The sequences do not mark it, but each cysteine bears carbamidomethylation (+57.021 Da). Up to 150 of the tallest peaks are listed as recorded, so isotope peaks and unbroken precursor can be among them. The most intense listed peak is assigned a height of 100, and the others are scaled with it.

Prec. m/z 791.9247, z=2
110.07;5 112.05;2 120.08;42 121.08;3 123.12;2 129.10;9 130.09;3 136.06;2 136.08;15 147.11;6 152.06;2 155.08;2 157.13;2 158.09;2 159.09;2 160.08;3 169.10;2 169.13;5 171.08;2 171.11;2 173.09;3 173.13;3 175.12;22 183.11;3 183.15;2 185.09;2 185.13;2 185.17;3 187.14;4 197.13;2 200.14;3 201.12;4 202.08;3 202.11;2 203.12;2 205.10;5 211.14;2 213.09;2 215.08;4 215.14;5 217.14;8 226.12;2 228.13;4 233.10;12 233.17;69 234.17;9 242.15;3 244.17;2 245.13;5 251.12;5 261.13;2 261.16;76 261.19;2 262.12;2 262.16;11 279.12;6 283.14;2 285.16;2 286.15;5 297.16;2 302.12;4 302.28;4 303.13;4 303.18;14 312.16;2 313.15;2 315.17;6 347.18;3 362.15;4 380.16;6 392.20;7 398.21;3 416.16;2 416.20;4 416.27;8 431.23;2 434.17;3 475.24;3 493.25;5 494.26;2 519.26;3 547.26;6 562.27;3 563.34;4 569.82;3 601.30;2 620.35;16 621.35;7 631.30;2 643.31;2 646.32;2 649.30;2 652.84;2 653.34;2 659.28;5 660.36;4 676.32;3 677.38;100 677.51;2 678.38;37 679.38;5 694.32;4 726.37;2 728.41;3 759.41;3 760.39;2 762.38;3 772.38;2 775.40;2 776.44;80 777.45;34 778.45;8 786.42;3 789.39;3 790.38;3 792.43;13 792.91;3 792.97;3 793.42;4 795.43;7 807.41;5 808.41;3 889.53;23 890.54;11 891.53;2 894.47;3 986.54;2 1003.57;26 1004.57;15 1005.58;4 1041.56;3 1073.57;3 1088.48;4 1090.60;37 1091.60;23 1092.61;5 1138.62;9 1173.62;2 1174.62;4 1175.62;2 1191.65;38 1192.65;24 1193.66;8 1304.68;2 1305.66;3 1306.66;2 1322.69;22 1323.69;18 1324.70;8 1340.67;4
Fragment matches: 175.12 [y1 +R], 303.18 [y2 +Q], 416.27 [y3 +I], 620.35 [y5 +GF], 677.38 [y6 +G], 776.44 [y7 +V], 889.53 [y8 +L], 1003.57 [y9 +N], 1090.60 [y10 +S], 1191.65 [y11 +T], 1322.69 [y12 +M], 261.16 [b2 +LF], 392.20 [b3 +M], 493.25 [b4 +T], 694.32 [b6 +SN], 807.41 [b7 +L], 158.09 [y1-NH3], 286.15 [y2-NH3], 759.41 [y7-NH3], 986.54 [y9-NH3], 1073.57 [y10-NH3], 1174.62 [y11-NH3], 1304.68 [y12-H2O], 1305.66 [y12-NH3], 652.84 [y12-H2O++], 653.34 [y12-NH3++], 726.37 [y13-H2O++], 475.24 [b4-H2O], 562.27 [b5-H2O], 676.32 [b6-H2O], 233.17 [a2], 200.14 [internal NL-CO], 202.08 [internal SN], 205.10 [internal MT-CO], 215.08 [internal MT-H2O], 228.13 [internal NL], 233.10 [internal MT], 242.15 [internal IQ], 251.12 [internal FM-CO], 262.12 [internal GGF], 279.12 [internal FM], 297.16 [internal SNL-H2O], 303.13 [internal TSN], 315.17 [internal SNL], 362.15 [internal FMT-H2O], 380.16 [internal FMT], 434.17 [internal MTSN], 120.08 [immonium F], 121.08 [immonium F isotope], 234.17 [a2 isotope], 262.16 [b2 isotope], 621.35 [y5 isotope], 678.38 [y6 isotope], 679.38 [y6 2nd isotope], 777.45 [y7 isotope], 778.45 [y7 2nd isotope], 808.41 [b7 isotope], 890.54 [y8 isotope], 1004.57 [y9 isotope], 1005.58 [y9 2nd isotope], 1091.60 [y10 isotope], 1092.61 [y10 2nd isotope], 1175.62 [y11-NH3 isotope], 1192.65 [y11 isotope], 1193.66 [y11 2nd isotope], 1306.66 [y12-NH3 isotope], 1323.69 [y12 isotope], 1324.70 [y12 2nd isotope]
Peptide: LFMTSNLVGGFIQR [0.99]
Modifications: none | Formula: C72H115N19O19S | Calculated mass: 1581.8337 Da | Precursor mass error: +0.7 ppm | Share of listed intensity explained: 77% | Backbone bonds with an ion: 11 of 13 | Protein match: Eukaryotic elongation factor-1 B gamma (EEF1Bgamma, D7G6C4) | Position in protein: 320-333 | Precursor neutral mass: 1581.835 Da | Order taken from the database: L1-F2, G10-F11

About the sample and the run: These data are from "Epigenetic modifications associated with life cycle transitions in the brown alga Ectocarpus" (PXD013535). Sample from Ectocarpus siliculosus. The sample: strain: Ec32; material: histones from isolated nuclei; extract: acid-extracted histones, SDS-PAGE gel band, protease digest. Proteolysis was carried out with trypsin. MS instrument: Q Exactive HF-X | fragmentation: HCD.